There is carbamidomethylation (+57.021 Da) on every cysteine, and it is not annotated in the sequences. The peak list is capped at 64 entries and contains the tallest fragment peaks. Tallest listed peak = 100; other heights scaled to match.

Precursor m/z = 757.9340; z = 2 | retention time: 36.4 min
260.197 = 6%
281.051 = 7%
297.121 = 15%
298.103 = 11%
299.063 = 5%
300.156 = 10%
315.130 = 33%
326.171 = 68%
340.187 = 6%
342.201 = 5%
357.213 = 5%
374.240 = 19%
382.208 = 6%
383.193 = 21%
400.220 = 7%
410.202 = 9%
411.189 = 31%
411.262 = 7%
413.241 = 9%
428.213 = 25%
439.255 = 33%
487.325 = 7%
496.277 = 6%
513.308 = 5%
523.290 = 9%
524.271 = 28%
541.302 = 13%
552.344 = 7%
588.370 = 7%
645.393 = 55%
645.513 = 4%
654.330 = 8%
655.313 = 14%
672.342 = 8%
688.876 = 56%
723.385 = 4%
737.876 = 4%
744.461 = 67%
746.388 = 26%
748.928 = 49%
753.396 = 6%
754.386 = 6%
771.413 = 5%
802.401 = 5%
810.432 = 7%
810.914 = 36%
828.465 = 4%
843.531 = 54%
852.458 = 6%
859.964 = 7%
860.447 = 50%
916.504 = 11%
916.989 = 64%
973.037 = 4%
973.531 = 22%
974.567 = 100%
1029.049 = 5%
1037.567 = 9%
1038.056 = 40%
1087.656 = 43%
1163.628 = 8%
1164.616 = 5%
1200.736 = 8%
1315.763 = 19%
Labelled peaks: y2 +LK (260.20), y3 +N (374.24), y4 +I (487.33), y5 +T (588.37), y6 +G (645.39), y7 +V (744.46), y8 +V (843.53), y9 +M (974.57), y10 +L (1087.66), y11 +L (1200.74), y12 +D (1315.76), b3 +QAD (315.13), b4 +L (428.21), b5 +L (541.30), b6 +M (672.34), b7 +V (771.41), y3-NH3 (357.21), b3-H2O (297.12), b3-NH3 (298.10), b4-H2O (410.20), b4-NH3 (411.19), b5-H2O (523.29), b5-NH3 (524.27), b6-H2O (654.33), b6-NH3 (655.31), b7-H2O (753.40), b7-NH3 (754.39), b8-H2O (852.46), a4 (400.22), precursor-H2O²⁺ (748.93), internal ADL (300.16), internal DLL (342.20), internal ADLL (413.24)
Match: QADLLMVVGTINLK [99%]
Mods: none | Theoretical neutral mass: 1513.8538 Da | Backbone bonds with an ion: 11 of 13 | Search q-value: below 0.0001 | Observed mass: 1513.853 Da | Residues whose order the peaks leave open: Q1-A2, L13-K14

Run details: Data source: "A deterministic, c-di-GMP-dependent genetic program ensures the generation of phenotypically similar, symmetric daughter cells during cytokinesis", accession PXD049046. Organism: Myxococcus xanthus. Proteins were proteolysed with trypsin. Instrument: Orbitrap Exploris 480 (fragmentation by HCD).